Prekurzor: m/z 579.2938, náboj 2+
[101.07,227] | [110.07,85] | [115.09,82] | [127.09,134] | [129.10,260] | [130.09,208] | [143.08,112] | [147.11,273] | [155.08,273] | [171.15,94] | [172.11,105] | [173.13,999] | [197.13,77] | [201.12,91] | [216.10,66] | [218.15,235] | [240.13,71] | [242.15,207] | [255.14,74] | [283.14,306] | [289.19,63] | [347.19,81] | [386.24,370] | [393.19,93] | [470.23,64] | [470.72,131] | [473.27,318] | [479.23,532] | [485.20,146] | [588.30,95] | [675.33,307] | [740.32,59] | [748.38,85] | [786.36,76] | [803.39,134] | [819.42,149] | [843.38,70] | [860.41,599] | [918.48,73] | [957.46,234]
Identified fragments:
m/z 147.11: y1 +K
m/z 218.15: y2 +A
m/z 289.19: y3 +A
m/z 386.24: y4 +P
m/z 473.27: y5 +S
m/z 588.30: y6 +D
m/z 675.33: y7 +S
m/z 803.39: y8 +Q
m/z 860.41: y9 +G
m/z 957.46: y10 +P
m/z 479.23: y10++
m/z 201.12: b2 +SL
m/z 129.10: y1-H2O
m/z 130.09: y1-NH3
m/z 786.36: y8-NH3
m/z 393.19: y8-H2O++
m/z 843.38: y9-NH3
m/z 470.23: y10-H2O++
m/z 470.72: y10-NH3++
m/z 173.13: a2
m/z 115.09: int. AA-CO
m/z 127.09: int. PG-CO
m/z 143.08: int. AA
m/z 155.08: int. PG
m/z 216.10: int. QS
m/z 240.13: int. PAA
m/z 283.14: int. PGQ
m/z 485.20: int. PGQSD
m/z 101.07: Q immonium
Leading candidate: SLPGQSDSPAAK
Estimated confidence: confident, 99%
Could also be: none
Elemental formula: C48H80N14O19 | Error: +0.5 ppm | Bonds covered: 10 of 11 | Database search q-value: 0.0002 | Protein: Band 7 protein (SEA0027, Q54704) | Position in protein: 402-413 | Precursor neutral mass: 1156.573 Da

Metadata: The specimen is from Synechococcus elongatus PCC 7942 = FACHB-805. Experimental condition: strain: PCC 7942; material: isolated thylakoid membranes; genotype: wild type; medium: BG11; treatment: growth light (40 µmol photons m-2 s-1); time: 14 days. Protease: trypsin. The instrument in this experiment was Q Exactive.